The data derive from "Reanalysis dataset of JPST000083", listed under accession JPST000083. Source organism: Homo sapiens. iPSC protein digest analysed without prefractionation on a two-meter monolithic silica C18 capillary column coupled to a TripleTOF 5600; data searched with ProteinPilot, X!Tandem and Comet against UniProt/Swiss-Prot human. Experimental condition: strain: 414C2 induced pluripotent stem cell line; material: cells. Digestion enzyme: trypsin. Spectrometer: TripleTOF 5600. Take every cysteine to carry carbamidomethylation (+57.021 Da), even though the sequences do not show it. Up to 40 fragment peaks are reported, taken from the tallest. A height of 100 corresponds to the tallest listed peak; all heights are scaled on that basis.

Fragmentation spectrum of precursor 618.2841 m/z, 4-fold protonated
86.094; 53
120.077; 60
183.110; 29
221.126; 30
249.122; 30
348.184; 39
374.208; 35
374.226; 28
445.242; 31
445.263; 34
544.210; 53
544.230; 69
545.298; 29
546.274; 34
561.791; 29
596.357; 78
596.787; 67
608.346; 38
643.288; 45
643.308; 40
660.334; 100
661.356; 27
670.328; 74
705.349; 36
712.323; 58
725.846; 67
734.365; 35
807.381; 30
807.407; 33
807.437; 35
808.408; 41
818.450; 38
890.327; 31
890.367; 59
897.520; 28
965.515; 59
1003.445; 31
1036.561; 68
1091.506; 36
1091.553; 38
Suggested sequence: HYQDVSCLQFTGDSSHFISGGK (90%)
Modifications: only the fixed ones
Mass error: +2.2 ppm
Intensity explained: 39%
Bonds covered: 9 of 21
Organism: Homo sapiens
Matched peaks:
86.094: imm L/I
348.184: y4
544.210: b4
546.274: y11(2+)
596.787: y12(2+)
608.346: y6
643.288: b5
670.328: y13(2+)
712.323: b6-H2O
725.846: y14-NH3(2+)
734.365: y14(2+)
890.367: b7
1003.445: b8
1091.506: y11